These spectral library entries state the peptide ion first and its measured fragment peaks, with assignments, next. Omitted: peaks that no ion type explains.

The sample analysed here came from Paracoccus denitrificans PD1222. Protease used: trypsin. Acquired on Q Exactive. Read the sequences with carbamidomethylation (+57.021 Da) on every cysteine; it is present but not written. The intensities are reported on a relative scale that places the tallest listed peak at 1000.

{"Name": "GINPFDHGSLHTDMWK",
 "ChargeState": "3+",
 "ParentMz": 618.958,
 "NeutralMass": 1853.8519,
 "masses": [1326.591,1211.563,1074.505,930.449,842.880,834.364,817.365,785.860,776.853,737.328,728.331,680.307,663.799,654.792,606.285,579.261,524.242,497.215,464.233,409.187,360.155,333.192,285.156,253.093,228.135,212.103,184.109,171.113,159.092,147.113,143.118,130.087,129.103],
 "heights": [41,69,103,27,70,37,75,228,57,72,34,112,62,27,116,47,96,34,115,36,84,138,82,31,29,30,29,285,139,152,1000,83,107],
 "ion": ["y11+","y10+","y9+","y7+","y14++","y14-NH3++","y6+","y13++","y13-H2O++","y12++","y12-H2O++","y5+","y11++","y11-H2O++","y10++","y4+","y13+++","internal-PFDH","y3+","y6++","internal-PFD","y2+","b3+","internal-DH","internal-IN","internal-NP","internal-NP-CO","b2+","immonium W","y1+","a2+","y1-NH3+","y1-H2O+"]}
How sure: confident, 99%

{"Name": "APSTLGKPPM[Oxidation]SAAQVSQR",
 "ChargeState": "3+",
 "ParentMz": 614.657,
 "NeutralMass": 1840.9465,
 "masses": [1187.586,1123.587,1090.536,1026.533,846.443,837.437,828.431,793.920,761.922,759.412,743.395,688.372,686.855,658.346,654.857,617.337,594.296,590.978,584.344,562.297,545.769,489.281,470.264,442.268,390.210,359.194,357.177,339.167,299.207,286.140,268.130,256.129,238.118,215.139,197.129,189.087,187.145,186.124,185.092,175.119,171.077,169.097,167.081,159.077,157.097,143.082,141.102],
 "heights": [474,319,83,73,128,298,48,161,43,71,166,222,310,46,52,116,1000,148,54,363,81,110,36,57,131,61,61,97,120,92,148,83,57,60,54,68,63,429,189,180,38,399,59,73,150,40,528],
 "ion": ["y11+","y11-CH4SO+","y10+","y10-CH4SO+","y8+","y16++","y8-H2O+","y15++","y15-CH4SO++","y7+","y14++","y6+","y13++","y12++","y13-CH4SO++","y5+","y11++","y17+++","internal-PSTLGK","y11-CH4SO++","y10++","y4+","b5+","a5+","y3+","internal-STLG","b4+","b4-H2O+","internal-LGK","internal-PST","internal-PST-H2O","b3+","b3-H2O+","internal-TL","internal-TL-H2O","internal-ST","internal-TL-CO","internal-GK","internal-PS","y1+","internal-ST-H2O","b2+","internal-PS-H2O","internal-SA","internal-PS-CO","internal-AA","a2+"]}
How sure: confident, 99%

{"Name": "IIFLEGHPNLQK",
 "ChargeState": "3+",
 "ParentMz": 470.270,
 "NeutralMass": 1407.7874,
 "masses": [1035.559,922.475,905.447,904.470,793.433,736.408,599.352,591.818,582.326,518.284,502.299,461.741,453.243,452.736,437.214,397.220,388.256,368.709,325.186,324.130,275.171,261.160,258.145,257.161,243.134,235.121,233.165,227.176,215.139,199.181,195.088,167.093,147.113,130.086,129.103,120.081,110.072,102.056,101.072],
 "heights": [80,232,35,56,158,47,485,165,55,138,32,92,75,57,37,52,35,36,56,65,54,252,89,50,40,54,707,242,68,1000,52,38,181,114,184,784,163,28,75],
 "ion": ["y9+","y8+","y8-NH3+","y8-H2O+","y7+","y6+","y5+","y10++","y5-NH3+","y9++","y4+","y8++","internal-PNLQ","y8-H2O++","internal-LEGH","y7++","y3+","y6++","internal-PNL","internal-EGH","y2+","internal-IF","y2-NH3+","y2-H2O+","internal-LE","internal-HP","internal-IF-CO","b2+","internal-LE-CO","a2+","internal-GH","internal-GH-CO","y1+","y1-NH3+","y1-H2O+","immonium F","immonium H","immonium E","immonium Q"]}
How sure: confident, 99%

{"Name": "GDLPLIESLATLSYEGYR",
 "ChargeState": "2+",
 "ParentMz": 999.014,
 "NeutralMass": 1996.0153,
 "masses": [1614.851,1501.760,1388.672,1259.630,1172.595,1059.514,988.477,887.433,774.343,687.311,524.244,496.279,478.270,453.272,395.204,383.194,324.228,286.139,211.145,183.149,175.119],
 "heights": [116,306,1000,604,320,875,552,143,401,84,91,406,82,241,254,292,290,136,708,482,135],
 "ion": ["y14+","y13+","y12+","y11+","y10+","y9+","y8+","y7+","y6+","y5+","y4+","b5+","b5-H2O+","internal-PLIE","y3+","b4+","internal-LPL","b3+","internal-LP","internal-LP-CO","y1+"]}
How sure: confident, 99%

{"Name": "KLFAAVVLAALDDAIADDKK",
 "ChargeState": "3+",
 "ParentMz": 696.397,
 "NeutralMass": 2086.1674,
 "masses": [1358.709,1245.644,1174.591,1103.557,990.475,984.625,913.586,875.449,842.547,760.420,729.468,689.382,630.399,576.302,552.283,531.335,505.263,457.295,421.778,415.182,390.236,389.217,365.236,344.146,302.099,275.208,244.130,187.108,185.129,157.134,147.113],
 "heights": [104,370,426,448,920,499,352,379,522,302,1000,478,598,607,86,87,119,208,222,212,277,295,213,79,209,392,87,301,199,127,102],
 "ion": ["y13+","y12+","y11+","y10+","y9+","b10+","b9+","y8+","b8+","y7+","b7+","y6+","b6+","y5+","y10++","b5+","y4+","b9++","b8++","internal-ALDD","y3+","internal-FAAV","b7++","internal-LDD","internal-DDA","y2+","y4-H2O++","y3-NH3++","internal-LA","internal-LA-CO","y1+"]}
How sure: confident, 99%